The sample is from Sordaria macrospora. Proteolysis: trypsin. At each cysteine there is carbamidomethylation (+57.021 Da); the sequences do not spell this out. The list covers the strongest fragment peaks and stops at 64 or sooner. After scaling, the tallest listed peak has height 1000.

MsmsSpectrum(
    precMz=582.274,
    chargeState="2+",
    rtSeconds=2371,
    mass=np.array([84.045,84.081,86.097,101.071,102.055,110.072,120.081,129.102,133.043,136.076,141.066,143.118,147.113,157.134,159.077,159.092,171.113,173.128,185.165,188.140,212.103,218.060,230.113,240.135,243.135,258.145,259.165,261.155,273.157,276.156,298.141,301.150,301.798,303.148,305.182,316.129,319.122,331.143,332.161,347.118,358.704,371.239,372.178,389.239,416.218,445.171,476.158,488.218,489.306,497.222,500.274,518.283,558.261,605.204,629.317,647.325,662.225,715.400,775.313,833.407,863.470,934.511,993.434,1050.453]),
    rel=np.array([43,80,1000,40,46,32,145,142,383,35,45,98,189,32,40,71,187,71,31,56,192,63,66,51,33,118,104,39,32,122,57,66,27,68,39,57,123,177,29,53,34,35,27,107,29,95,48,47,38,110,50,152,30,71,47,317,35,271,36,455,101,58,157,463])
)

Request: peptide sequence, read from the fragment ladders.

Charge 2+ and m/z 582.274 put the neutral mass of the precursor at 1162.533 Da.

y-ion ladder, read starting at the C-terminus, from H2O plus a proton (19.018):
y1 147.113: +128.095 = K
y2 276.156: +129.043 = E
y3 389.239: +113.083 = L/I
y4 518.283: +129.044 = E
y5 647.325: +129.042 = E
y6 833.407: +186.082 = W
y7 993.434: +160.027 = C(+57.02)
y8 1050.453: +57.019 = G
Intact peptide (MH+) less the final y ion: 113.09 = L/I

b series from the N-terminal end, starting value H+ (1.007):
b2 171.113: +170.106 = a gap (could be A + V, or G + L/I, in either order)
b3 331.143: +160.030 = C(+57.02)
b? 775.313: +444.170 = a stretch of undetermined residues
Last b -> MH+ - H2O (whole peptide): 370.22 = a stretch of undetermined residues

Peptide match LGCWEEIEK; calc. mass 1162.533 Da. The mass differences alone cannot distinguish L from I.

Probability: 99%
Fragment annotation:
- 147.11: y1
- 276.16: y2
- 389.24: y3
- 518.28: y4
- 647.33: y5
- 833.41: y6
- 993.43: y7
- 497.22: y7++
- 1050.45: y8
- 171.11: b2
- 331.14: b3
- 775.31: b6
- 129.10: y1-H2O
- 258.15: y2-H2O
- 500.27: y4-H2O
- 629.32: y5-H2O
- 488.22: y7-H2O++
- 143.12: a2
- 303.15: a3
- 218.06: int(GC)
- 243.14: int(EI)
- 316.13: int(WE)
- 319.12: int(CW-CO)
- 347.12: int(CW)
- 372.18: int(EEI)
- 445.17: int(WEE)
- 476.16: int(CWE)
- 558.26: int(WEEI)
- 605.20: int(CWEE)
- 84.05: E-H2O immonium
- 84.08: K-NH3 immonium
- 86.10: L/I immonium
- 102.06: E immonium
- 133.04: C(cam) immonium
- 159.09: W immonium
Further peaks fit a co-eluting peptide: GTAAFPEALSAK, charge 2, m/z 581.81; its peaks: b2 159.08, b3 230.11, b4 301.15, y3 305.18, y5 489.31, y7 715.40